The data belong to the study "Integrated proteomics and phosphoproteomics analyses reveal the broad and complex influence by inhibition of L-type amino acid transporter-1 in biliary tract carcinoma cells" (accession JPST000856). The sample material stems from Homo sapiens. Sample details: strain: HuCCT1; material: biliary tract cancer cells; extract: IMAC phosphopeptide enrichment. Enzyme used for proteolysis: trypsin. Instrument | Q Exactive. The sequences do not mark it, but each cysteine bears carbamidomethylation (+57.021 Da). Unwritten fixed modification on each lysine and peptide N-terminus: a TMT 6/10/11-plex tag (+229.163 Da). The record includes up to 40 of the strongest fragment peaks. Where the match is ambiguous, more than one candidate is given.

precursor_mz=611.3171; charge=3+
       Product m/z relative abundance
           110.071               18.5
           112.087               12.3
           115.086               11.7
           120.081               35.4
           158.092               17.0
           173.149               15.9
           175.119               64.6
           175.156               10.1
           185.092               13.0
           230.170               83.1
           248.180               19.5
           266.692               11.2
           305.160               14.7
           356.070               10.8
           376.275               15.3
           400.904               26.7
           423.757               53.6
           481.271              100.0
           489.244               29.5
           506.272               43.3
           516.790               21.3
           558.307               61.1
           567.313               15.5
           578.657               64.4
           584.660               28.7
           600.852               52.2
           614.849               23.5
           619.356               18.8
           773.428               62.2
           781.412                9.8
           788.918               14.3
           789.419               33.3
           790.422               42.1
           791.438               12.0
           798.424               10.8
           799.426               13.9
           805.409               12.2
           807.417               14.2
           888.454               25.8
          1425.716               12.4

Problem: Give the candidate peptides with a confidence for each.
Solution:
1. SKGDDAT(ph)LPSFR | firm

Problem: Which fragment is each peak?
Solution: 175.119 [y1], 506.272 [y4], 619.356 [y5], 423.757 [b4 2+], 481.271 [b5 2+], 516.790 [b6 2+], 158.092 [y1-NH3], 305.160 [y2-NH3], 489.244 [y4-NH3], 773.428 [y7-H3PO4], 888.454 [y8-H3PO4], 558.307 [b7-H3PO4 2+], 614.849 [b8-H3PO4 2+], 578.657 [p-H3PO4 3+], 185.092 [int(PS)], 112.087 [immonium R-NH3], 120.081 [immonium F], 230.170 [cleaved tag]

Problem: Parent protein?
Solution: Rho GTPase-activating protein 18 (ARHGAP18, Q8N392), residues 254 to 265.

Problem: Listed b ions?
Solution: b4, b5 and b6.

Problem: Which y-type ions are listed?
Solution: y1, y4 and y5.

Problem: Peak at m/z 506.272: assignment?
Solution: mz=506.272; ion=y4; description=the last 4 residues (PSFR), charge 1+